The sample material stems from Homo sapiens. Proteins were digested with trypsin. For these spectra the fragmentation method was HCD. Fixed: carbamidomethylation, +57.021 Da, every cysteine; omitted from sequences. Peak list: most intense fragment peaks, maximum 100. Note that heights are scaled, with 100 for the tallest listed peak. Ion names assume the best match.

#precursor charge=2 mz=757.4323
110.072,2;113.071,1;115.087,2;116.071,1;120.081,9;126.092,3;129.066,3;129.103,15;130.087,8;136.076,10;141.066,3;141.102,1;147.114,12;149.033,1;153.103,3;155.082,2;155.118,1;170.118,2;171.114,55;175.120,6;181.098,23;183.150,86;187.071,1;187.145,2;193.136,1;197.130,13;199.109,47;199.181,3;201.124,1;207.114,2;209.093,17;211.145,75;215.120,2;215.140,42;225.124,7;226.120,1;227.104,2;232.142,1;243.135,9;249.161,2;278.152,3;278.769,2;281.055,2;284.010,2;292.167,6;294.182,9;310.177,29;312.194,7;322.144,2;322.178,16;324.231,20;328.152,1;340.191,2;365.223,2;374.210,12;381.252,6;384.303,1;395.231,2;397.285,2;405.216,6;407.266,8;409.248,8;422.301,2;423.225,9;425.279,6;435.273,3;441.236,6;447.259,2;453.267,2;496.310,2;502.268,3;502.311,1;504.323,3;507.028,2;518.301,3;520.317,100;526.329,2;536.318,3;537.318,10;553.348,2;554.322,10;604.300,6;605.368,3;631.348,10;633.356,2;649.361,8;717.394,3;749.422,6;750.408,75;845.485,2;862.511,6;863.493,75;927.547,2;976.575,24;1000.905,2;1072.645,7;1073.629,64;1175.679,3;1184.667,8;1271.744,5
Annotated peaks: 520.317 = y(4), 183.150 = internal-LP-CO, 211.145 = internal-LP, 863.493 = y(7), 750.408 = y(6), 1073.629 = y(9), 171.114 = internal-PT-CO, 199.109 = internal-PT, 215.140 = a(2), 310.177 = y(2), 976.575 = y(8), 181.098 = internal-PT-H2O, 324.231 = internal-PLI, 322.178 = b(3)-H2O, 129.103 = y(1)-H2O, 147.114 = y(1), 374.210 = internal-PLY, 136.076 = Imm-Y, 554.322 = internal-PLITQ[Deamidated], 537.318 = y(9) 2+, 243.135 = b(2), 423.225 = b(4)-H2O, 130.087 = y(1)-NH3, 649.361 = y(5), 409.248 = internal-LPTP, 312.194 = a(3), 225.124 = b(2)-H2O, 441.236 = b(4), 425.279 = internal-TPLI, 292.167 = y(2)-H2O, 1271.744 = y(11), 845.485 = y(7)-H2O, 633.356 = b(6)-H2O, 340.191 = b(3), 227.104 = internal-Q[Deamidated]P, 328.152 = internal-TQ[Deamidated]P
Candidate sequences:
1) ELPTPLITQ[Deamidated]PLYK - 0.99
Modifications: deamidation on Q9
Formula: C72H116N14O21
Monoisotopic mass: 1512.8439 Da
Error: +4.0 ppm
Share of listed intensity explained: 80%
Protein match: Rho GTPase-activating protein SYDE1 (SYDE1, Q6ZW31)
Location: 481-493
Organism: Homo sapiens
Measured neutral mass: 1512.850 Da
Residues whose order the peaks leave open: E1-L2, P10-L11